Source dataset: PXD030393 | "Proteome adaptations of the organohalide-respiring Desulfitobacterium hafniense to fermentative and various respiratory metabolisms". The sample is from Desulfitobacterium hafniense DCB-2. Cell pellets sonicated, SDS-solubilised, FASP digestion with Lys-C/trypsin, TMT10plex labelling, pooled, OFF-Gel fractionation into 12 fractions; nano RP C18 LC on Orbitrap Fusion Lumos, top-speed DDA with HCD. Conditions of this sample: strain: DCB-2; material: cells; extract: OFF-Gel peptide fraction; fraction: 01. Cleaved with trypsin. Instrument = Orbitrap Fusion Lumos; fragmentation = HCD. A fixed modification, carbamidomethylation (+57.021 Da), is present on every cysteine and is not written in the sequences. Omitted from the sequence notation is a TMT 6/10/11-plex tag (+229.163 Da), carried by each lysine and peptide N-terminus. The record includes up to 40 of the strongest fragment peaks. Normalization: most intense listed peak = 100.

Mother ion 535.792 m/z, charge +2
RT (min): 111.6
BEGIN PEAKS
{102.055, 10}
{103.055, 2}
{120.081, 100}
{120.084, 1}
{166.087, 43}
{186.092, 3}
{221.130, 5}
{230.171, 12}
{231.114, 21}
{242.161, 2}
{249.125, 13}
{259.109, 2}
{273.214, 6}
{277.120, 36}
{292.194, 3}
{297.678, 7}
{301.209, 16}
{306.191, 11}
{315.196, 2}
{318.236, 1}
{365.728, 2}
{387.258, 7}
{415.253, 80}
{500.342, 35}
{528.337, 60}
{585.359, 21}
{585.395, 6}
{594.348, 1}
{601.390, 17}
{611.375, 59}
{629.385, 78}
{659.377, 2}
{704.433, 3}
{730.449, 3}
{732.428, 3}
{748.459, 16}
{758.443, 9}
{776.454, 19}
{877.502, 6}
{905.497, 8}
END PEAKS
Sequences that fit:
- ANLTFEF [high]
Molecular formula: C48[13C]4H76N9[15N]O14
Calculated monoisotopic mass: 1069.5647 Da
Bonds covered: 6 of 6
From protein: Ribosome maturation factor RimP (rimP, B8FR10)
Protein's organism: Desulfitobacterium hafniense
Residues whose order the peaks leave open: none
Marked peaks:
102.06,imm(E)
120.08,imm(F)
166.09,y1
221.13,int. TF-CO
230.17,whole tag
231.11,int. TF-H2O
249.13,int. TF
273.21,a1
277.12,y2-H2O
301.21,b1
387.26,a2
415.25,b2
500.34,a3
528.34,b3
601.39,a4
611.38,b4-H2O
629.39,b4
748.46,a5
758.44,b5-H2O
776.45,b5
877.50,a6
905.50,b6